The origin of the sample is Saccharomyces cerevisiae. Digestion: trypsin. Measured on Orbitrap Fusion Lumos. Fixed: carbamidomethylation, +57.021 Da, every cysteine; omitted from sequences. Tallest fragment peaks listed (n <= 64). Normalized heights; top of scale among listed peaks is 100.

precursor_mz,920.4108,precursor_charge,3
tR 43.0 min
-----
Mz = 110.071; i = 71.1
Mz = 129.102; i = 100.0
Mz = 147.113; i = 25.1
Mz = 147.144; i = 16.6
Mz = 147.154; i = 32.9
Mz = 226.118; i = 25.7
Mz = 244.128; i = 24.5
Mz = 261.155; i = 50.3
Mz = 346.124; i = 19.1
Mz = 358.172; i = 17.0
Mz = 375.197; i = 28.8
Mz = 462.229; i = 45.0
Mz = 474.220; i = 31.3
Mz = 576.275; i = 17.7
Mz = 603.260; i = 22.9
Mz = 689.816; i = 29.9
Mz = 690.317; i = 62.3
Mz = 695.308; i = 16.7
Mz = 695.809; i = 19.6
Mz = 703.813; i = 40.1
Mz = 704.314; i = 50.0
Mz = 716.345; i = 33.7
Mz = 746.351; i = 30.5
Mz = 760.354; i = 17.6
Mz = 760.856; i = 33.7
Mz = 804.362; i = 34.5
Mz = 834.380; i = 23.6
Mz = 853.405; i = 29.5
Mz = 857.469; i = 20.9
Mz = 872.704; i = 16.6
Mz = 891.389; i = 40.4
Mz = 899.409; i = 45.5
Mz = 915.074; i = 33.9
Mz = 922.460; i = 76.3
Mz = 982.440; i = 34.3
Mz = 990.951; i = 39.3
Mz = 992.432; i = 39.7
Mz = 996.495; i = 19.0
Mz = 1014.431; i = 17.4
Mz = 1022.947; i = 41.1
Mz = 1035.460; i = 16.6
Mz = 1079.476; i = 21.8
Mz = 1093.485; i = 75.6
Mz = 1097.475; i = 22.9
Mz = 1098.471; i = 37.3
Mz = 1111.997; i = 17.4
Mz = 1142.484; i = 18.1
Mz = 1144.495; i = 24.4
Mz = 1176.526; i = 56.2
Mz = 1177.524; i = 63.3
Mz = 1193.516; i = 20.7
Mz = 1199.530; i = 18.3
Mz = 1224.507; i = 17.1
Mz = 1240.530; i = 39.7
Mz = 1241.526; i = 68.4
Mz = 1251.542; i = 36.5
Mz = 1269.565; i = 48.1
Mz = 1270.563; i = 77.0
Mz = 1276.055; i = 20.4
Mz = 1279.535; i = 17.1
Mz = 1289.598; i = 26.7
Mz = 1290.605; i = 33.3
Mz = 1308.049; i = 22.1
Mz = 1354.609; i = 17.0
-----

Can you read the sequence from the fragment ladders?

For precursor m/z 920.4108 and charge 3+: neutral mass 2758.211 Da.

We read the y series from the C-terminus, starting from water plus a proton (19.018):
y1 147.113: +128.095 = K
y2 261.155: +114.042 = N
y3 375.197: +114.042 = N
y4 462.229: +87.032 = S
y5 576.275: +114.046 = N
y6 690.317: +114.042 = N
y7 804.362: +114.045 = N
y8 891.389: +87.027 = S
y9 992.432: +101.043 = T
y10 1093.485: +101.053 = T
y11 1240.530: +147.045 = M(+15.99)
Whole peptide (MH+) minus the last y ion: 1518.69 = a gap of unknown composition

b ladder, starting at 1.007 for a proton, read from the N-terminus:
b? 474.220: +473.213 = a gap of unknown composition
b? 603.260: +129.040 = E
b? 716.345: +113.085 = L/I
b? 853.405: +137.060 = H
b? 982.440: +129.035 = E
b? 1097.475: +115.035 = D
b? 1269.565: +172.090 = a mass that would fit A + T

Across the two ladders, b 1269.565 to the complement of y 1240.530: 250.13 = a mass that would fit H + L/I

These steps get as far as [473.213 Da]ELHED[172.090 Da][250.13 Da]M[+15.9949]TTSNNNSNNK, leaving the gaps open. L stands for leucine or isoleucine, which have the same mass.

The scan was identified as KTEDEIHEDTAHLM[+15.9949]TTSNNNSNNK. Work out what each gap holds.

473.213 = KTED (calculated 473.212)
172.090 = TA (calculated 172.085)
250.13 = HL (calculated 250.143)
The whole peptide comes to 2758.210 Da, against 2758.211 measured.

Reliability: 0.99
Assignments:
| m/z | ion |
|---|---|
| 110.071 | imm H |
| 129.102 | y1-H2O+ |
| 147.113 | y1+ |
| 244.128 | y2-NH3+ |
| 261.155 | y2+ |
| 346.124 | int(TED) |
| 358.172 | y3-NH3+ |
| 375.197 | y3+ |
| 462.229 | y4+ |
| 474.220 | b4+ |
| 576.275 | y5+ |
| 603.260 | b5+ |
| 690.317 | y6+ |
| 703.813 | b12++ |
| 704.314 | b12++ iso1 |
| 716.345 | b6+ |
| 760.354 | b13++ |
| 804.362 | y7+ |
| 853.405 | b7+ |
| 891.389 | y8+ |
| 982.440 | b8+ |
| 992.432 | y9+ |
| 1035.460 | b18++ |
| 1093.485 | y10+ |
| 1097.475 | b9+ |
| 1176.526 | y11-CH4SO+ |
| 1177.524 | y11-CH4SO+ iso1 |
| 1240.530 | y11+ |
| 1241.526 | b22-NH3++ |
| 1251.542 | b11-H2O+ |
| 1269.565 | b11+ |
| 1289.598 | y12-CH4SO+ |
| 1290.605 | y12-CH4SO+ iso1 |